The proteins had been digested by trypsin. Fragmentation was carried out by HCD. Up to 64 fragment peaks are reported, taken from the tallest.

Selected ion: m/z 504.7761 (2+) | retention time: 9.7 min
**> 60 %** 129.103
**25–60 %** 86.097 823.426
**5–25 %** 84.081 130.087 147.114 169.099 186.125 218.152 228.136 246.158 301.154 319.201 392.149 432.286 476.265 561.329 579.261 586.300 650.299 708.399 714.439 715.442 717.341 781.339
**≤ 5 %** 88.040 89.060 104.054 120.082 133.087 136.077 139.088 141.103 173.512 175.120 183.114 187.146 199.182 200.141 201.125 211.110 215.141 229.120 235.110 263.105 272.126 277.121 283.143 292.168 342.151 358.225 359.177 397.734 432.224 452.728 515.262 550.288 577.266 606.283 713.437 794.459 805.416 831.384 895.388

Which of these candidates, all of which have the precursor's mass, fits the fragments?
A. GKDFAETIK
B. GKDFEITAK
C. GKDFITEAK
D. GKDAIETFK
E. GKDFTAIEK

B = GKDFEITAK.

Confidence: almost certain, 99%
What each peak is:
- imm K-NH3, 84.081
- imm L/I, 86.097
- imm D, 88.040
- imm F, 120.082
- y1-H2O, 129.103
- y1-NH3, 130.087
- y1, 147.114
- b2-NH3, 169.099
- b2, 186.125
- y2-H2O, 200.141
- y2-NH3, 201.125
- y2, 218.152
- b3-H2O, 283.143
- b3, 301.154
- y3, 319.201
- internal DFE, 392.149
- y4, 432.286
- y8^2, 476.265
- y5, 561.329
- b5, 577.266
- y6, 708.399
- y7-H2O, 805.416
- y7, 823.426